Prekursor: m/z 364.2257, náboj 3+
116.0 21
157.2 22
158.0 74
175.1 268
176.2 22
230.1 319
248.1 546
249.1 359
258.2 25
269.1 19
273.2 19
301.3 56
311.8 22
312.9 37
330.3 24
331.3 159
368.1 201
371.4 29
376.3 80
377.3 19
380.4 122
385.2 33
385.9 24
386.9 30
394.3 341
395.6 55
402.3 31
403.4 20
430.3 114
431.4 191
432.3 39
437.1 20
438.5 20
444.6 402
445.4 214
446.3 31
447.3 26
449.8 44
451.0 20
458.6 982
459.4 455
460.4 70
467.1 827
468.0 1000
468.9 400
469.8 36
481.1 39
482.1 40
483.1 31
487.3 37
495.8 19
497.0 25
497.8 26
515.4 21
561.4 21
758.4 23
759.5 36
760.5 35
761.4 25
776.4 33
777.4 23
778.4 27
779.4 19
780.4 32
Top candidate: (tmt)-TVTTQRR, probability 0.30; or (tmt)-AQFLAGVR, probability 0.20; or another sequence or form, probability 0.50
Different peptides fit this precursor.
Measured neutral mass: 1089.655 Da
Fragment matches (first sequence): y1 (175.1), y3^2 (230.1), b2 (430.3), b6^2 (458.6), a2 (402.3), y2 or b1 (331.3)

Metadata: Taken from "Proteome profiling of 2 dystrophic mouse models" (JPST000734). The specimen is from Mus musculus. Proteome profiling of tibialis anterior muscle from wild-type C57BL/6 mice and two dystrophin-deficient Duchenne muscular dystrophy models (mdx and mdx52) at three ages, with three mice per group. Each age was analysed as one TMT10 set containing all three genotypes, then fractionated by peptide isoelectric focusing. The sample: strain: C57BL/6 background; material: tibialis anterior muscle; health: mixed: healthy and Duchenne muscular dystrophy models; time: 80 weeks of age; multiplexed genotypes: wild type, mdx, mdx52 (3 mice each). Enzyme used for proteolysis: trypsin. Peptides were fragmented with CID and the spectra were recorded on Q Exactive. The fragment scans are low resolution (about ±0.5 m/z).